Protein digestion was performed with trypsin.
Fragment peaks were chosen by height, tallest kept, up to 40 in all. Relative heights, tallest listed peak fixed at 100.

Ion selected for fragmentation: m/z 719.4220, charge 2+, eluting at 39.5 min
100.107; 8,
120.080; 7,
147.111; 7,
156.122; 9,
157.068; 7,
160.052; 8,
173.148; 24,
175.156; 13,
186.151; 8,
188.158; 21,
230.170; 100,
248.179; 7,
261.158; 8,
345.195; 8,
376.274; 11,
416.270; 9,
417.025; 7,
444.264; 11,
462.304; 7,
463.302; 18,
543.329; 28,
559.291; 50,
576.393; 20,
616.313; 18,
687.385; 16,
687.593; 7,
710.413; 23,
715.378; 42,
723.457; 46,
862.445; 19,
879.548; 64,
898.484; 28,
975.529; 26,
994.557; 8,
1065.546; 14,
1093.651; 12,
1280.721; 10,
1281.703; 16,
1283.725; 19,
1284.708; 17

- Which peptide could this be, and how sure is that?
  [TMT6plex]-DVDGVFLSK[TMT6plex]
Match probability: 0.99
Alternative assignments: nothing close

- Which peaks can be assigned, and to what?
  120.080 [imm(F)], 230.170 [cleaved tag], 261.158 [int FL], 345.195 [b1], 376.274 [y1], 416.270 [a2], 444.264 [b2], 463.302 [y2], 559.291 [b3], 576.393 [y3], 616.313 [b4], 687.385 [a5], 710.413 [prec-H2O²⁺], 715.378 [b5], 723.457 [y4], 862.445 [b6], 879.548 [y6], 975.529 [b7], 1093.651 [y8]

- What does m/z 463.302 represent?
  m/z 463.302 is identified as y2, representing the last 2 residues (SK), charge 1+.

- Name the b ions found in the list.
  b1, b2, b3, b4, b5, b6 and b7.

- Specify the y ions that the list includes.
  y1, y2, y3, y4, y6 and y8.